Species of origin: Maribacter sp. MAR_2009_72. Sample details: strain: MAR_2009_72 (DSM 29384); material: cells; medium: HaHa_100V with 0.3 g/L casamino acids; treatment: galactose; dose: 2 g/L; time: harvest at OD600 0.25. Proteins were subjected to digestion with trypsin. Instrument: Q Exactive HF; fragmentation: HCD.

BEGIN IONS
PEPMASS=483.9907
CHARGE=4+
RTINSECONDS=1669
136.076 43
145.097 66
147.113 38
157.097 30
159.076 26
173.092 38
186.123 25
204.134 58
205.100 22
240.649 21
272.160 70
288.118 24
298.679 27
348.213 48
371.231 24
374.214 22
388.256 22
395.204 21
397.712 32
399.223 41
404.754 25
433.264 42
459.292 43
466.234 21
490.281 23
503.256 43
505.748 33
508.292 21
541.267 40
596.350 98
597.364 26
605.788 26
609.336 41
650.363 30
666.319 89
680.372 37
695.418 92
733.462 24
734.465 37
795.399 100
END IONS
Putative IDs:
1. GVHTLSQEATDKYEQAR (confidence 0.99)
Elemental formula: C81H129N25O30
Error: -0.0 ppm
Matched intensity: 28%
Cleavages seen: 10 of 16
Ions assigned: imm. Y = 136.076, b2 = 157.097, internal ATD = 288.118, y3 = 374.214, b4 = 395.204, y6^2 = 397.712, b5-H2O = 490.281, y4 = 503.256, y8^2 = 505.748, b5 = 508.292, y9^2 = 541.267, y10^2 = 605.788, y5 = 666.319